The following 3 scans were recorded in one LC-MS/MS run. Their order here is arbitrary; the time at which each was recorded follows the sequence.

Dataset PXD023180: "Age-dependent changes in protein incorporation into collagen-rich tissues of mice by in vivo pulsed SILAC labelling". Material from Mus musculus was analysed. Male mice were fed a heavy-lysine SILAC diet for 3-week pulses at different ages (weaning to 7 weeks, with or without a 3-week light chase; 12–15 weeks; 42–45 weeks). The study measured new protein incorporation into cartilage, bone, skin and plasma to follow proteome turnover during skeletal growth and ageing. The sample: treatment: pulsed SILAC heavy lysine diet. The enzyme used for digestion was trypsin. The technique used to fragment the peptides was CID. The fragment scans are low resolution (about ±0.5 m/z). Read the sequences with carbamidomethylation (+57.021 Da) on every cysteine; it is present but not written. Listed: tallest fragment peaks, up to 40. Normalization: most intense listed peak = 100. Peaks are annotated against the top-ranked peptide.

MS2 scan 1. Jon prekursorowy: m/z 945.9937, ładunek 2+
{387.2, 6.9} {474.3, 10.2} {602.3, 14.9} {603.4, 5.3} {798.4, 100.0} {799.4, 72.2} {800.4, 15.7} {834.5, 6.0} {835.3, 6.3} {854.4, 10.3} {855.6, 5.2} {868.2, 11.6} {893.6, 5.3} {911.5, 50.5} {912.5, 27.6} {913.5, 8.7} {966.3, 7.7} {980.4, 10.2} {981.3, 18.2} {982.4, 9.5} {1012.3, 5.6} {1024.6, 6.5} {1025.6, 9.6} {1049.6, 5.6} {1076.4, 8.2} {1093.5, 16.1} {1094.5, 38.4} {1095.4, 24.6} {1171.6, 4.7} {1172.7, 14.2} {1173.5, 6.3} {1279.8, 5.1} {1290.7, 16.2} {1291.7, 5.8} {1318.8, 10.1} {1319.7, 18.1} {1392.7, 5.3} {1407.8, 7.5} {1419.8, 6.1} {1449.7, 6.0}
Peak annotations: 387.2 is y3; 474.3 is y4; 602.3 is y6; 603.4 is y6 iso1; 798.4 is y8; 854.4 is y15(2+); 893.6 is y9-18; 911.5 is y9; 912.5 is y9 iso1; 980.4 is b8; 1024.6 is y10; 1076.4 is b9-17; 1093.5 is b9; 1171.6 is y11; 1172.7 is b10-18; 1318.8 is y12
Best match: LAMQEFM(+15.99)ILPVGASSFK(+6.02)
Confidence: 0.98
Eluted at 64.6 min

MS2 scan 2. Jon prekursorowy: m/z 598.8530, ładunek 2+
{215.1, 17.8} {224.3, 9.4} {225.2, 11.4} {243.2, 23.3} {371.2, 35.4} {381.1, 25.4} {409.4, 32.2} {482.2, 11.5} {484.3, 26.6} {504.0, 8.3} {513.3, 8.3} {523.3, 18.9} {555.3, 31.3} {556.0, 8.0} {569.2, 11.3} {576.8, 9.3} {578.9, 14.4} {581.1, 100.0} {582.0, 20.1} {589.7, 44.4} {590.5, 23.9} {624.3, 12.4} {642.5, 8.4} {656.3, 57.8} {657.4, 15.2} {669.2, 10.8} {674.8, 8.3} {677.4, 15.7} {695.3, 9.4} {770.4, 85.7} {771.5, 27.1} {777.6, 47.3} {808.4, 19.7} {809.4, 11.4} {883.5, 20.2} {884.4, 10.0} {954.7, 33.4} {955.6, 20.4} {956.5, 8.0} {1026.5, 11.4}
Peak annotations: 215.1 is a2; 224.3 is y2; 225.2 is b2-18; 243.2 is b2; 371.2 is y3; 484.3 is y4; 513.3 is a5; 523.3 is b5-18; 555.3 is y5; 589.7 is precursor-18(2+); 624.3 is b6-18; 656.3 is y6; 657.4 is y6 iso1; 695.3 is b7-18; 770.4 is y7; 771.5 is y7 iso1; 808.4 is b8-18; 883.5 is y8; 884.4 is y8 iso1; 954.7 is y9; 955.6 is y9 iso1; 1026.5 is b10-18
Best match: ELALNTALFAK(+6.02)
Confidence: 0.99
Eluted at 54.9 min

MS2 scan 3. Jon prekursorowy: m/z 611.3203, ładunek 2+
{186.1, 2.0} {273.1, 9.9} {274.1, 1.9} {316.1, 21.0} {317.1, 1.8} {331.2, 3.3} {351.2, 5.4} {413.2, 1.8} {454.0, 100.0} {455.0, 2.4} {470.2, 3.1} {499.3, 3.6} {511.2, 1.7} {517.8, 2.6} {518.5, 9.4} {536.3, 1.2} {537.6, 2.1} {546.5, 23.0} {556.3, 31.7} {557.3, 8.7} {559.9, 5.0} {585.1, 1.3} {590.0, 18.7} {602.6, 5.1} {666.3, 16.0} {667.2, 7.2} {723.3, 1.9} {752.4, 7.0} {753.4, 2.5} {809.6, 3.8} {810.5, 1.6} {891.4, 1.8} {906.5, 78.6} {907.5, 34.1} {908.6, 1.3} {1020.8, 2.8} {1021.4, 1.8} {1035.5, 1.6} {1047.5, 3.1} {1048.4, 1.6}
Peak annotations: 316.1 is b3; 331.2 is y3; 454.0 is y10(2+); 470.2 is b5; 499.3 is y5; 517.8 is y11(2+); 546.5 is y12(2+); 556.3 is y6; 557.3 is y6 iso1; 666.3 is b7; 667.2 is b7 iso1; 752.4 is y8; 753.4 is y8 iso1; 809.6 is y9; 810.5 is y9 iso1; 906.5 is y10; 907.5 is y10 iso1; 1047.5 is b12; 1048.4 is b12 iso1
Best match: (+43.01)-SGQPGPVGPAGVR
Confidence: 0.85
Eluted at 37.6 min